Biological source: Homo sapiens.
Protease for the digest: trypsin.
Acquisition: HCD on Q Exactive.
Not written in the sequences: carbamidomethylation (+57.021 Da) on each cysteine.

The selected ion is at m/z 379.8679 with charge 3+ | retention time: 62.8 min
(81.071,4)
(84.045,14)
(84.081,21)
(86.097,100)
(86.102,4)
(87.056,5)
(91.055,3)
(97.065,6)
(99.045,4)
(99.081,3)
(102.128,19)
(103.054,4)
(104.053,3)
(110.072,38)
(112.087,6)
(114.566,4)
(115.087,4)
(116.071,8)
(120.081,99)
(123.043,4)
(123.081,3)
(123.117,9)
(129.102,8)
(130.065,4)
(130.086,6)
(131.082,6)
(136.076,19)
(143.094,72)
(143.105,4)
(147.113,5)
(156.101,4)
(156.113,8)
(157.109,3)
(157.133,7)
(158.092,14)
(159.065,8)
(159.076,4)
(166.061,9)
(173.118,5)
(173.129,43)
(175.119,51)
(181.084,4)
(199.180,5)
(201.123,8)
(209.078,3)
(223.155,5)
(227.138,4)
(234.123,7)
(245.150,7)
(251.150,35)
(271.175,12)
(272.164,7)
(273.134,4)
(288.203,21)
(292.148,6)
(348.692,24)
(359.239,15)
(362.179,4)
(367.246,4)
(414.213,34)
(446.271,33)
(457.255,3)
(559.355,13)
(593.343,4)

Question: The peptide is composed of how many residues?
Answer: The peptide has 9 residues.

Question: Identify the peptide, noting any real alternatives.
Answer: LHYMFSALR (secure)

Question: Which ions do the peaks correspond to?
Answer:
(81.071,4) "?"
(84.045,14) "?"
(84.081,21) "?"
(86.097,100) "imm(L/I)"
(86.102,4) "?"
(87.056,5) "?"
(91.055,3) "?"
(97.065,6) "?"
(99.045,4) "?"
(99.081,3) "?"
(102.128,19) "?"
(103.054,4) "?"
(104.053,3) "imm(M)"
(110.072,38) "imm(H)"
(112.087,6) "imm(R-NH3)"
(114.566,4) "?"
(115.087,4) "?"
(116.071,8) "?"
(120.081,99) "imm(F)"
(123.043,4) "?"
(123.081,3) "?"
(123.117,9) "?"
(129.102,8) "?"
(130.065,4) "?"
(130.086,6) "?"
(131.082,6) "internal SA-CO"
(136.076,19) "imm(Y)"
(143.094,72) "?"
(143.105,4) "?"
(147.113,5) "?"
(156.101,4) "?"
(156.113,8) "?"
(157.109,3) "y1-H2O"
(157.133,7) "?"
(158.092,14) "y1-NH3"
(159.065,8) "?"
(159.076,4) "internal SA"
(166.061,9) "?"
(173.118,5) "?"
(173.129,43) "?"
(175.119,51) "y1"
(181.084,4) "?"
(199.180,5) "?"
(201.123,8) "?"
(209.078,3) "?"
(223.155,5) "a2"
(227.138,4) "?"
(234.123,7) "?"
(245.150,7) "?"
(251.150,35) "b2"
(271.175,12) "y2-NH3"
(272.164,7) "?"
(273.134,4) "?"
(288.203,21) "y2"
(292.148,6) "?"
(348.692,24) "?"
(359.239,15) "y3"
(362.179,4) "?"
(367.246,4) "?"
(414.213,34) "b3"
(446.271,33) "y4"
(457.255,3) "?"
(559.355,13) "?"
(593.343,4) "y5"

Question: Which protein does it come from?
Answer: WASH complex subunit 4 (WASHC4, Q2M389), residues 630 to 638.

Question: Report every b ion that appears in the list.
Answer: b2 and b3.